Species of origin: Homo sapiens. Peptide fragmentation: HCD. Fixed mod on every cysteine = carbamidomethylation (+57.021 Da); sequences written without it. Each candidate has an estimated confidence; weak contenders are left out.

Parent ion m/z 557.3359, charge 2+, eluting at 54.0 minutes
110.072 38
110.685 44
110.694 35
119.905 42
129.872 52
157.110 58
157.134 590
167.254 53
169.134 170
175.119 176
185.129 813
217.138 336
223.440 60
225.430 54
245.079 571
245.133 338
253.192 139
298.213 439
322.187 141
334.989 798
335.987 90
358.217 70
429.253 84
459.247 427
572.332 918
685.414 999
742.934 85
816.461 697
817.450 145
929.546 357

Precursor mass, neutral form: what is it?
Take the m/z, subtract 1.00728, multiply what remains by 2, and you get 1112.657 Da.

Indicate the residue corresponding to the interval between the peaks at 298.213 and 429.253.
The step is 131.040; methionine (M) has residue mass 131.040 and matches it.

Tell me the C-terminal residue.
Residue: arginine (R).

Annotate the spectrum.
y1 175.119; y2 322.187; y3 459.247; y4 572.332; y5 685.414; y6 816.461; y7 929.546; b2 185.129; b3 298.213; b4 429.253; y1-18 157.110; a2 157.134; internal LM-28 217.138; internal LM 245.133; internal LML 358.217; immonium H 110.072

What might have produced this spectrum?
LALMLLHFR - 99%

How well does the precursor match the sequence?
The m/z should be 557.3337 in theory, so the error is +3.9 ppm.